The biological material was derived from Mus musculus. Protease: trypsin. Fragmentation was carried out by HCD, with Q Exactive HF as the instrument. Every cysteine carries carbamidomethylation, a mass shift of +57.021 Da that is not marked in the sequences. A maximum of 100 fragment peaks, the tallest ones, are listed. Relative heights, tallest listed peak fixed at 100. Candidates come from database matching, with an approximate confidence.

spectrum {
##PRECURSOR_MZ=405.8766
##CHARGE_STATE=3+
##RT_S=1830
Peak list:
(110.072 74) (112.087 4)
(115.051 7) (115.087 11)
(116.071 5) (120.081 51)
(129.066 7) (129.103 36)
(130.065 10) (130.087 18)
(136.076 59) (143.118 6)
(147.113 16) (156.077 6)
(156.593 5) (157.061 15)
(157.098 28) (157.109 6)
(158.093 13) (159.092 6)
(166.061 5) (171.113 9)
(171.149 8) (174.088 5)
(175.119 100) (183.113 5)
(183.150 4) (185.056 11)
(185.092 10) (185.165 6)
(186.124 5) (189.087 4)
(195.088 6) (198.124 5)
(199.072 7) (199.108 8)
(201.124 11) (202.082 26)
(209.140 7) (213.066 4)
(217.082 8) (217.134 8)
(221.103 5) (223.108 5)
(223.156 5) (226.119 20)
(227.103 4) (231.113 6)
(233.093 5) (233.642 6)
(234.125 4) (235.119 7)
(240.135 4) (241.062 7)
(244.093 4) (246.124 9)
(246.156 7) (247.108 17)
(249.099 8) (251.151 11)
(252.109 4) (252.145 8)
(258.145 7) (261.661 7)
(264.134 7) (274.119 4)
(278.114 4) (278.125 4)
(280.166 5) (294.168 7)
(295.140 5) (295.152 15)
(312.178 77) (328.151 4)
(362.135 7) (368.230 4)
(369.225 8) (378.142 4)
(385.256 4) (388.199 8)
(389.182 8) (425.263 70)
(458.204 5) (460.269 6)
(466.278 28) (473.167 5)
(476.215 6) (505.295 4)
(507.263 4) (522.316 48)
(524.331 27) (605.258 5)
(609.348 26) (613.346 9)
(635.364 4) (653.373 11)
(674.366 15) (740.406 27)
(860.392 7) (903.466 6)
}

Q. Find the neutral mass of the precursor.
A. Using (m/z − 1.00728) × 3, the mass is 1214.608 Da.

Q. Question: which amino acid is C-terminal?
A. R, that is, arginine.

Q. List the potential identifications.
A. SPQYSQ(+0.98)VIHR (0.99)

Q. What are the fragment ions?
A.
| m/z | ion |
|---|---|
| 175.12 | y1 |
| 312.18 | y2 |
| 156.59 | y2++ |
| 425.26 | y3 |
| 524.33 | y4 |
| 653.37 | y5 |
| 740.41 | y6 |
| 903.47 | y7 |
| 185.09 | b2 |
| 476.22 | b4 |
| 157.11 | y1-H2O |
| 158.09 | y1-NH3 |
| 294.17 | y2-H2O |
| 295.15 | y2-NH3 |
| 507.26 | y8-H2O++ |
| 295.14 | b3-H2O |
| 458.20 | b4-H2O |
| 157.10 | a2 |
| 189.09 | internal SQ(+0.98)-CO |
| 198.12 | internal PQ-CO |
| 199.07 | internal SQ(+0.98)-H2O |
| 217.08 | internal SQ(+0.98) |
| 223.16 | internal IH-CO |
| 226.12 | internal PQ |
| 251.15 | internal IH |
| 389.18 | internal PQY |
| 605.26 | internal PQYSQ(+0.98) |
| 110.07 | imm H |
| 112.09 | imm R-NH3 |
| 136.08 | imm Y |

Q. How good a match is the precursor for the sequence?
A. Error +2.9 ppm vs. calculated m/z 405.8754.

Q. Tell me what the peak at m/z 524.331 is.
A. The peak at m/z 524.331 belongs to y4, i.e. the last 4 residues (VIHR), charge 1+.